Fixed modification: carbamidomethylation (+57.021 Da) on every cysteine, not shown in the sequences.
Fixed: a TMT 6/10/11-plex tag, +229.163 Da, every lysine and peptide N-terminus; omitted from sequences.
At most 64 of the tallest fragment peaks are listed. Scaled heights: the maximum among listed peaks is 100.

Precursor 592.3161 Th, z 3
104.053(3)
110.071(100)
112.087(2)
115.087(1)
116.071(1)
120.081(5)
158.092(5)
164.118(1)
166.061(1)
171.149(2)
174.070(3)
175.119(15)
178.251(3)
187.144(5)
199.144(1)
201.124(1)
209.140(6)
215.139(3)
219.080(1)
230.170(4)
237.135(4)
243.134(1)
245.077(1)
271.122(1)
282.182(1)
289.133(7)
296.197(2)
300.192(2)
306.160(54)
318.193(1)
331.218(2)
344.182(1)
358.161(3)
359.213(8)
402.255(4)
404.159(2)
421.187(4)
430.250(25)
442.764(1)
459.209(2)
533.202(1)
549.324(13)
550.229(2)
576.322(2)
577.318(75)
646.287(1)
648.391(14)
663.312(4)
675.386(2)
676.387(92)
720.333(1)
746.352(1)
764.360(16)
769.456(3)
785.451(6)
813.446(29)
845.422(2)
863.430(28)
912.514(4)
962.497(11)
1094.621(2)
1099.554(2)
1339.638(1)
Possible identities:
1. EAFVHVVTLEDMR | near certain, 99%
Mods: only the fixed ones | Molecular formula: C76[13C]4H128N19[15N]O23S | Share of listed intensity explained: 96% | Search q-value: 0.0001 | Species: Homo sapiens | Measured neutral mass: 1773.926 Da | Order not fixed by the main ion series: none
Matched peaks: imm(H) at 110.071; b4 at 676.387; b3 at 577.318; y2 at 306.160; b5 at 813.446; y7 at 863.430; b2 at 430.250; y6 at 764.360; y1 at 175.119; a4 at 648.391; a3 at 549.324; y8 at 962.497; b1 at 359.213; y2-NH3 at 289.133; a5 at 785.451; int(VH-CO) at 209.140; y1-NH3 at 158.092; imm(F) at 120.081; int(TL-CO) at 187.144; y3 at 421.187; y5 at 663.312; int(VH) at 237.135; a2 at 402.255; whole tag at 230.170; b6 at 912.514; int(LED) at 358.161; int(TL) at 215.139; imm(M) at 104.053; y9 at 1099.554; y3-NH3 at 404.159; int(TLED) at 459.209; y4 at 550.229; a1 at 331.218; y7-H2O at 845.422; int(VVT) at 300.192; b8-H2O at 1094.621; int(VV-CO) at 171.149; imm(R-NH3) at 112.087; int(ED) at 245.077; int(VV) at 199.144; int(LE) at 243.134; y4-NH3 at 533.202; y6-H2O at 746.352; y5-NH3 at 646.287; int(TLE) at 344.182; int(VT) at 201.124; int(VVT-H2O) at 282.182

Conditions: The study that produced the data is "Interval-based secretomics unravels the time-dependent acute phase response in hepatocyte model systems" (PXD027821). The sample was prepared from Homo sapiens. Sample conditions: material: secretome (cell culture supernatant). Proteolysis: trypsin. What were the spectra measured on? Q Exactive.